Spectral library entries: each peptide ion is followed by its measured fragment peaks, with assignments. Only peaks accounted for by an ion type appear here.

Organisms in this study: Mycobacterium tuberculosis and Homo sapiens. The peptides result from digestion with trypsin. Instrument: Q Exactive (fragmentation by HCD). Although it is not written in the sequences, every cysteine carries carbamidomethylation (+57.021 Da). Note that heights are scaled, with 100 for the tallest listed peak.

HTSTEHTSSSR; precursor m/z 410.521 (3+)
110.071[100] "H immonium"
158.092[3] "y1-NH3"
175.118[8] "y1"
239.114[9] "b2"
267.108[2] "internal-EH"
328.657[8] "y6-H2O^2+"
337.662[3] "y6^2+"
347.150[1] "b6^2+"
349.181[5] "y3"
404.515[2] "precursor-H2O^3+"
436.214[17] "y4"
443.700[2] "y8-H2O^2+"
487.221[1] "y9-H2O^2+"
496.220[1] "y9^2+"
528.237[1] "a5"
537.262[22] "y5"
538.218[8] "b5-H2O"
556.230[7] "b5"
656.313[2] "y6-H2O"
674.319[4] "y6"
904.401[1] "y8"
Certainty: firm, 99%